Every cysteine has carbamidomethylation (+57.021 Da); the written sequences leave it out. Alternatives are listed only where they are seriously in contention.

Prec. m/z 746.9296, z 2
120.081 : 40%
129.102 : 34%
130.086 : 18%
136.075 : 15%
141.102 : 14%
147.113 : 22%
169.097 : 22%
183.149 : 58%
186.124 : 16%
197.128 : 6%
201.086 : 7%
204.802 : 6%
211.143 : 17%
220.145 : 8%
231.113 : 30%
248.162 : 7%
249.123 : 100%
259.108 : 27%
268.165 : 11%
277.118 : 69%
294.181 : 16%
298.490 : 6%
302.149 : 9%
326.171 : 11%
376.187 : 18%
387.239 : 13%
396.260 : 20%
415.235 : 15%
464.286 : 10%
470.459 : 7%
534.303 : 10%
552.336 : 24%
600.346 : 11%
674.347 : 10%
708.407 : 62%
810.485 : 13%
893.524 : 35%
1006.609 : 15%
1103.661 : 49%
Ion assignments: imm(F) at 120.081, y1-H2O at 129.102, y1-NH3 at 130.086, y1 at 147.113, internal LP-CO at 183.149, internal GK at 186.124, internal LP at 211.143, a2 at 249.123, b2-H2O at 259.108, internal PIG at 268.165, b2 at 277.118, y2 at 294.181, internal PFG at 302.149, internal PIGK at 396.260, internal PFGI at 415.235, y4 at 464.286, y10++ at 552.336, y6 at 708.407, y8 at 893.524, y9 at 1006.609, y10 at 1103.661
Likeliest peptide: EFLPIGKPFGIFK
ID confidence: very strong, 99%
Molecular formula: C76H113N15O16
Mass error: -2.9 ppm
Share of listed intensity explained: 76%
Bond coverage: 8 of 12

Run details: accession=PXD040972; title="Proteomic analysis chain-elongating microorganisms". Sample details: organism: Clostridium kluyveri-dominated enrichment culture; material: cell pellet; medium: mineral medium. The enzyme used for digestion was trypsin. Instrument used: Q Exactive. Fragmentation used: HCD.